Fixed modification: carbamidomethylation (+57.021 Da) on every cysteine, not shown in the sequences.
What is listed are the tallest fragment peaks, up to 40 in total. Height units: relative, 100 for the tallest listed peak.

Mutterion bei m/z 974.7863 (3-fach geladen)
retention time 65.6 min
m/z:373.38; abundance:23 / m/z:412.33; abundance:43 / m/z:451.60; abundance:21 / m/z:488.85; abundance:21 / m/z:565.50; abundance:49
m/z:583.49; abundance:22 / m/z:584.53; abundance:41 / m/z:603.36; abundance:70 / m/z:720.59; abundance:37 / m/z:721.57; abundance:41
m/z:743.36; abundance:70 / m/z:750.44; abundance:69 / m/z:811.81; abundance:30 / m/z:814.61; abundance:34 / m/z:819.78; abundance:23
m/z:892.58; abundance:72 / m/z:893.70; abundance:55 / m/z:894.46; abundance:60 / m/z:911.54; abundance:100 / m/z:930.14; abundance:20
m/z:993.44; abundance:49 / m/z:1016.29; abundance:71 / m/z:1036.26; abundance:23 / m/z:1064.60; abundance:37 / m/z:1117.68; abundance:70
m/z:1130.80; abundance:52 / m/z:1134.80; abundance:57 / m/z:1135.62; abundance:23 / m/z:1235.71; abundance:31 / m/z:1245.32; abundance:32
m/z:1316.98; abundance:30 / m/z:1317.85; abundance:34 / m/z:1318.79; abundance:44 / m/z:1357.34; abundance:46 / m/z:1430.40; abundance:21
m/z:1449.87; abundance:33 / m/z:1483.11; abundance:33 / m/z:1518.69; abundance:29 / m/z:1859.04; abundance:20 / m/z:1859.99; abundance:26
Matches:
1. IGDSPIPGSGAYADDTAGAAAATGDGDILM[Oxidation]R, good, 90%
Modified residues: oxidation on M30
Chemical formula: C121H192N34O48S
Monoisotopic mass: 2921.3349 Da
Matched intensity: 39%
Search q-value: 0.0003
Peaks accounted for:
m/z 892.58: y8
m/z 1016.29: b23++
m/z 750.44: b16-H2O++
m/z 894.46: b20++
m/z 1130.80: b26++
m/z 993.44: y9
m/z 720.59: y6
m/z 1064.60: y10
m/z 814.61: b18-H2O++
m/z 1235.71: b28-H2O++
m/z 811.81: y17++
m/z 1859.99: b21 isotope
m/z 373.38: b4
m/z 583.49: b6
m/z 930.14: b21++
m/z 1859.04: b21

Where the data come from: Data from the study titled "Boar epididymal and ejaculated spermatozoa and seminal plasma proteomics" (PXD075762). Sample origin: Sus scrofa domesticus. Sample details: strain: Pietrain; material: epididymal spermatozoa; health: mature fertile; fraction: gel band 16; extract: SDS extraction, SDS-PAGE in-gel tryptic digest. The digesting enzyme was trypsin. Precursors were fragmented using CID; instrument: LTQ Orbitrap Velos. Low-resolution MS/MS; allow 0.5 m/z on fragment masses.